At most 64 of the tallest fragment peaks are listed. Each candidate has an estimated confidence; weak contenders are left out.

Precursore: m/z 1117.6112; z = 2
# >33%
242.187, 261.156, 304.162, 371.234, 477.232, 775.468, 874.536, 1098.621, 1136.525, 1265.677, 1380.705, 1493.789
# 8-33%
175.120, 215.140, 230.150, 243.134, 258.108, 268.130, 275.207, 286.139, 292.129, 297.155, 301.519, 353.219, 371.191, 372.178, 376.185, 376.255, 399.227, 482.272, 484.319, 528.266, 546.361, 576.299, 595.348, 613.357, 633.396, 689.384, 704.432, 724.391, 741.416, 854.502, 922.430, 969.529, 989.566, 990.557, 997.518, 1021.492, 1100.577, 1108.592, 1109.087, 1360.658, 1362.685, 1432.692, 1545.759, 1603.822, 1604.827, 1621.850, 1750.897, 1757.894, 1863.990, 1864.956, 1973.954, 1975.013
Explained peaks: 275.21 y2 | 376.26 y3 | 546.36 y5 | 633.40 y6 | 704.43 y7 | 775.47 y8 | 874.54 y9 | 989.57 y10 | 1265.68 y12 | 1380.71 y13 | 1493.79 y14 | 1621.85 y15 | 1750.90 y16 | 1863.99 y17 | 242.19 b2 | 371.23 b3 | 484.32 b4 | 613.36 b5 | 741.42 b6 | 854.50 b7 | 969.53 b8 | 1360.66 b11 | 1362.69 y13-H2O | 1603.82 y15-H2O | 1604.83 y15-NH3 | 1975.01 y18-H2O | 353.22 b3-H2O | 595.35 b5-H2O | 724.39 b6-NH3 | 1108.59 parent-H2O^2+ | 1109.09 parent-NH3^2+ | 215.14 internal LT | 230.15 internal TK | 243.13 internal EL | 258.11 internal EQ | 286.14 internal DVA | 371.19 internal LEQ | 372.18 internal ELE | 376.19 internal IDF
Match: LKELEQIDFEDVAASGLTKK, 90%
Intensity explained: 63%; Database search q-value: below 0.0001; Protein match: Small ribosomal subunit protein uS2 (rpsB, A0ABY6ICF2); Protein positions: 114-133; Order taken from the database: L1-K2, F9-E10, G16-L17

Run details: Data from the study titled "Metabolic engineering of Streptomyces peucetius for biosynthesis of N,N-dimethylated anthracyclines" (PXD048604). Biological source: Streptomyces peucetius subsp. caesius. The protease used was trypsin. Peptides were fragmented with HCD and the spectra were recorded on Q Exactive HF.